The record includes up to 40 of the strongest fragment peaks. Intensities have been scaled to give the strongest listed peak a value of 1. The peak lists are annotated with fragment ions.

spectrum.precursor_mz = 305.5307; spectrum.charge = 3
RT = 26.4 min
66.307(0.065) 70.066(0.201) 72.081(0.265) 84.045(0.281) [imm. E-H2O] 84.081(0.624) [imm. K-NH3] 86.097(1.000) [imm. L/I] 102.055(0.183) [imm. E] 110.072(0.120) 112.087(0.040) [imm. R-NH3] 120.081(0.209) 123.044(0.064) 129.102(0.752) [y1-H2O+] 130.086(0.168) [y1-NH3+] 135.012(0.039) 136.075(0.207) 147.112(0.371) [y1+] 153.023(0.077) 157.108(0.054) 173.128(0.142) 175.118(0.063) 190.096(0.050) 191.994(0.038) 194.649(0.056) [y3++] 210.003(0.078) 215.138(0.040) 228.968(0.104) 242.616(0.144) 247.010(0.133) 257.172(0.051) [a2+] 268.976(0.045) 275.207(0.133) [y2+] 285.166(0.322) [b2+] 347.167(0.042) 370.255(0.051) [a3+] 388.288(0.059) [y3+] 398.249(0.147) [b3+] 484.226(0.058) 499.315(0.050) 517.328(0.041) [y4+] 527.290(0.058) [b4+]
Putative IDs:
1. RQLELKK: 95%
Chemical formula: C40H75N13O11; Calculated mass: 913.5709 Da; Error: -0.7 ppm; Matched intensity: 65%; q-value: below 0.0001; Neutral mass: 913.570 Da; Residues the ladder does not order: R1-Q2

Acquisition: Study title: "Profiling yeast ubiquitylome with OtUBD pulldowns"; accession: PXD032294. Organism of origin: Saccharomyces cerevisiae. Yeast grown in YPD to mid-log phase and lysed by cryogrinding with NEM. Lysate was native or urea-denatured, then pulled down with OtUBD or control resin and eluted with glycine pH 2.5. Proteins were MMTS-alkylated, trypsin-digested and analysed by LC-MS/MS on a Q Exactive. The sample: material: whole cell lysate, affinity pulldown eluate; medium: YPD; time: mid-exponential phase. Cleavage enzyme: trypsin. Instrument: Q Exactive.